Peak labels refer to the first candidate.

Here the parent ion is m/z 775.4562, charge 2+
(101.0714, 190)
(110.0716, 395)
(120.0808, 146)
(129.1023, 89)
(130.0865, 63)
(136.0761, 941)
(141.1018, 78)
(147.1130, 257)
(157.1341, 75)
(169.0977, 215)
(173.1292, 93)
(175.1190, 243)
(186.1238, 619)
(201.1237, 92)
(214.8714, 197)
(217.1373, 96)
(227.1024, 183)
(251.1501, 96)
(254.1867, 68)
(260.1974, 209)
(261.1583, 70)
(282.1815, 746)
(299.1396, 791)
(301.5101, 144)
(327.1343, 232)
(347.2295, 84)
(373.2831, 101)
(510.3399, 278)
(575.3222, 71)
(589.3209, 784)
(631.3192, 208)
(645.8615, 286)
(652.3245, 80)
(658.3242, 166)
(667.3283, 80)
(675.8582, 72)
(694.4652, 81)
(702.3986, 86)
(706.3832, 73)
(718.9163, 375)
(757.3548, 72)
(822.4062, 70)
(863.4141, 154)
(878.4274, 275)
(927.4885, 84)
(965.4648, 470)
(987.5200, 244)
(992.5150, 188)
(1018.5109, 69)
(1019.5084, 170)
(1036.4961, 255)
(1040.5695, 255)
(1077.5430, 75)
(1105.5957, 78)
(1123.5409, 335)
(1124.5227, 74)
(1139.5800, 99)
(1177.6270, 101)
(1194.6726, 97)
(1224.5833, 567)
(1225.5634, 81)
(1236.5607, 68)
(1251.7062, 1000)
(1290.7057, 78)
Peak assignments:
110.0716	imm(H)
129.1023	y1-18
130.0865	y1-17
147.1130	y1
260.1974	y2
282.1815	b2-17
373.2831	y3
510.3399	y4
589.3209	b11(2+)
645.8615	b12(2+)
694.4652	y6
702.3986	b13(2+)
718.9163	y13(2+)
927.4885	b9
1040.5695	b10
1177.6270	b11
1194.6726	y11
1251.7062	y12
1290.7057	b12
Candidate peptides:
#1 LK[Carbamidomethyl]GSGNLEAIHIIK (confidence 75%)
Neutral mass: 1548.898 Da

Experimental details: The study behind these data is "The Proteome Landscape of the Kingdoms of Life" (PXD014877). Sample conditions: organism: Gallus gallus; fraction: high-pH fraction 7. Protease: trypsin. Spectra were recorded on Q Exactive using HCD fragmentation.